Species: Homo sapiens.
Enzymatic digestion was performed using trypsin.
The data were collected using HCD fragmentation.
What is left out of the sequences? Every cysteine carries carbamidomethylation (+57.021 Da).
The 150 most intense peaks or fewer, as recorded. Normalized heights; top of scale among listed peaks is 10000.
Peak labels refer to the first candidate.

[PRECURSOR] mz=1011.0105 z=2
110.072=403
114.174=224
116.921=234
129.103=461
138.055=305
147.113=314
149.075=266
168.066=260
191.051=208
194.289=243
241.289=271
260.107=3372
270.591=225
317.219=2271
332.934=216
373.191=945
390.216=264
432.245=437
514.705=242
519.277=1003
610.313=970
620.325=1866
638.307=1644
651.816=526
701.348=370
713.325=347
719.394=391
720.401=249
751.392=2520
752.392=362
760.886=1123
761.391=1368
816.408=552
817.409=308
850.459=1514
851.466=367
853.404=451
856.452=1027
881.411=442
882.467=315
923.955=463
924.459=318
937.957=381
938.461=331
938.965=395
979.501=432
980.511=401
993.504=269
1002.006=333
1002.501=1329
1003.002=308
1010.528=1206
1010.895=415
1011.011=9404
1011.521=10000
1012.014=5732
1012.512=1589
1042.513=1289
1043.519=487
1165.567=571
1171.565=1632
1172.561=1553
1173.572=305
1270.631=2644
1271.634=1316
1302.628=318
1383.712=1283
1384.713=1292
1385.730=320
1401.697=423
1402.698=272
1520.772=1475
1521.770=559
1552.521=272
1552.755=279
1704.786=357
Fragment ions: p 2+ iso1 at 1011.521, p 2+ at 1011.011, p 2+ iso2 at 1012.014, b2 at 260.107, y12 at 1270.631, b6 at 751.392, y3 at 317.219, y6 at 620.325, b5 at 638.307, y11 at 1171.565, p 2+ iso3 at 1012.512, y11 iso1 at 1172.561, b7 at 850.459, y14 at 1520.772, y14 2+ iso1 at 761.391, p-NH3 2+ at 1002.501, y12 iso1 at 1271.634, y13 iso1 at 1384.713, y10 at 1042.513, y13 at 1383.712, y14 2+ at 760.886, y8 at 856.452, y5 at 519.277, a5 at 610.313, b3 at 373.191, b10 at 1165.567, y14 iso1 at 1521.770, y15-NH3 2+ at 816.408, b11 2+ at 651.816, y10 iso1 at 1043.519, y1-H2O at 129.103, b16 2+ at 881.411, y4 at 432.245, b8 at 979.501, b12 at 1401.697, imm H at 110.072, b8 iso1 at 980.511, b17 2+ iso2 at 938.965, y7 at 719.394, b17 2+ at 937.957, b12 2+ at 701.348, b7 iso1 at 851.466, b6 iso1 at 752.392, b15 at 1704.786, p-H2O 2+ at 1002.006, b17 2+ iso1 at 938.461, b11 at 1302.628, y1 at 147.113, p-NH3 2+ iso1 at 1003.002, y11 iso2 at 1173.572, b12 iso1 at 1402.698, y7 iso1 at 720.401
Match: MQLQHLVEGEHVTSDGLK
Reliability: 99%
Mods: none | Intensity explained: 90% | Bond coverage: 15 of 17 | Organism: Homo sapiens | Neutral mass: 2020.006 Da